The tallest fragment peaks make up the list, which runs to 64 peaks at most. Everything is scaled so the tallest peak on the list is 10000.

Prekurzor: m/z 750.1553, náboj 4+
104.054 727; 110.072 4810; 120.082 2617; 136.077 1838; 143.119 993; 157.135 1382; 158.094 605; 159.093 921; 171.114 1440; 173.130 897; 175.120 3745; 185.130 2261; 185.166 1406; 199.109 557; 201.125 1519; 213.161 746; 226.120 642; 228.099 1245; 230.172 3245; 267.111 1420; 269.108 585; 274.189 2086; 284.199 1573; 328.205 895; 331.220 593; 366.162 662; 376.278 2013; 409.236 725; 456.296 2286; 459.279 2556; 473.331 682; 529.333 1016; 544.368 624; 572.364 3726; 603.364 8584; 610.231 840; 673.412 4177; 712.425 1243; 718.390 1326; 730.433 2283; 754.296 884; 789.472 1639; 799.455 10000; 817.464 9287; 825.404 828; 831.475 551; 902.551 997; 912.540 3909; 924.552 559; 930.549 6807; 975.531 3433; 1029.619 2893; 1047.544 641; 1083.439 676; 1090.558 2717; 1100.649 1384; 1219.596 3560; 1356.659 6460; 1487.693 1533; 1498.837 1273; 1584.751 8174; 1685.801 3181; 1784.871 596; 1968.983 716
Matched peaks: y1 +R 175.120 | y4 +PAL 456.296 | y5 +F 603.364 | y6 +D 718.390 | y7 +L 831.475 | y9 +GS 975.531 | y10 +D 1090.558 | y11 +E 1219.596 | y12 +H 1356.659 | y13 +M 1487.693 | y14 +P 1584.751 | y15 +T 1685.801 | y16 +V 1784.871 | y18 +AI 1968.983 | b1 +(+229.16)-T 331.220 | b2 +Q 459.279 | b3 +I 572.364 | b4 +T 673.412 | b5 +G 730.433 | b6 +S 817.464 | b7 +I 930.549 | b8 +V 1029.619 | b9 +A 1100.649 | y1-NH3 158.094 | b5-H2O 712.425 | b6-H2O 799.455 | b7-H2O 912.540 | a3 544.368 | a6 789.472 | a7 902.551 | internal VA-CO 143.119 | internal AI-CO 157.135 | internal VA 171.114 | internal SI-CO 173.130 | internal AI 185.130 | internal IV-CO 185.166 | internal TP 199.109 | internal SI 201.125 | internal IV 213.161 | internal HE 267.111 | internal MH 269.108 | internal IVA 284.199 | internal PMH 366.162 | internal PMHED 610.231 | M immonium 104.054 | H immonium 110.072 | F immonium 120.082 | intact tag 230.172
Ranking:
- (+229.16)-TQITGSIVAIVTPMHEDGSLDFPALR, probability 99%
Modifications: a TMT 6/10/11-plex tag on the N-terminus; Calculated monoisotopic mass: 2996.5844 Da; Precursor error: +2.6 ppm; Share of listed intensity explained: 88%; Cleavages seen: 22 of 25; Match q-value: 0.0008; Source protein: 4-hydroxy-tetrahydrodipicolinate synthase (dapA, Q0KCC6); Protein positions: 2-27; Taxon: Cupriavidus necator; Measured neutral mass: 2996.592 Da; Residues the ladder does not order: G18-S19, P23-L25

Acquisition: The sample was prepared from Cupriavidus necator H16. Conditions of this sample: strain: H16; material: cells. Proteins were proteolysed with trypsin. What were the spectra measured on? Q Exactive. Charge deconvolution was applied to those fragments whose charge was readable.